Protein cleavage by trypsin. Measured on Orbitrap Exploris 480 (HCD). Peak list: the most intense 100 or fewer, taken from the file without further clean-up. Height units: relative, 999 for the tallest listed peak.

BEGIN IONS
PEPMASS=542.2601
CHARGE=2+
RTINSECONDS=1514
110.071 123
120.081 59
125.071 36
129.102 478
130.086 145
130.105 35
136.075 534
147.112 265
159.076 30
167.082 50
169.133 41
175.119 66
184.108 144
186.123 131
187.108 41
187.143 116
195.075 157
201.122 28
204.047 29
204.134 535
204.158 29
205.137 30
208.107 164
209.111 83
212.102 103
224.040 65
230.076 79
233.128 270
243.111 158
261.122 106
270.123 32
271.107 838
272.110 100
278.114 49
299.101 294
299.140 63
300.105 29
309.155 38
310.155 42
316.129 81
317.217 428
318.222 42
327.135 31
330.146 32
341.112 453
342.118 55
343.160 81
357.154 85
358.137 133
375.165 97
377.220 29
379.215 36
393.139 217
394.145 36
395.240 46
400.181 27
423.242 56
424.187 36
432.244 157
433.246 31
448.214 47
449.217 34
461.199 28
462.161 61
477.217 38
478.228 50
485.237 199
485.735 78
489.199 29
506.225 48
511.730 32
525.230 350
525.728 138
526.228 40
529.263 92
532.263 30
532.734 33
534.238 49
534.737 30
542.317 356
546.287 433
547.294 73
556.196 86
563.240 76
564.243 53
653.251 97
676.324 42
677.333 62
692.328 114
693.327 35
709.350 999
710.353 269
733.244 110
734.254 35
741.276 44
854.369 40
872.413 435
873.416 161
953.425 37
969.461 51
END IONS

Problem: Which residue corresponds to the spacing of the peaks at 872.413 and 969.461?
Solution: A gap of 97.048 fits proline (P), residue mass 97.053.

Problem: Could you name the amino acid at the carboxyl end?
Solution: Lysine, K.

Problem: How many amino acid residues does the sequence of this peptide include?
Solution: 9 residues.

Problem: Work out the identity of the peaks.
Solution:
147.112: y_1+
204.134: y_2+
317.217: y_3+
432.244: y_4+
546.287: y_5+
709.350: y_6+
872.413: y_7+
969.461: y_8+
485.237: y_8++
212.102: b_2+
375.165: b_3+
129.102: y_1-H2O+
130.086: y_1-NH3+
186.123: y_2-H2O+
187.108: y_2-NH3+
529.263: y_5-NH3+
692.328: y_6-NH3+
195.075: b_2-NH3+
357.154: b_3-H2O+
358.137: b_3-NH3+
184.108: a_2+
230.076: internal-ND
233.128: internal-PY-CO
261.122: internal-PY
278.114: internal-YN
299.140: internal-YY-CO
327.135: internal-YY
343.160: internal-NDL
393.139: internal-YND
400.181: internal-NDLG
424.187: internal-PYY
506.225: internal-YNDL
653.251: internal-PYYND
136.075: imm. Y
130.105: y_1-H2O+ isotope
205.137: y_2+ isotope
318.222: y_3+ isotope
394.145: internal-YND isotope
433.246: y_4+ isotope
485.735: y_8++ isotope
547.294: y_5+ isotope
693.327: y_6-NH3+ isotope
710.353: y_6+ isotope
873.416: y_7+ isotope

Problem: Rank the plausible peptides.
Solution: NPYYNDLGK
Estimated confidence: high

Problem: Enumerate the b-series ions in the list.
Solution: b2 and b3.

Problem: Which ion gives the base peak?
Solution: What appears at m/z 709.350 is y_6+, namely the last 6 residues (YNDLGK), charge 1+.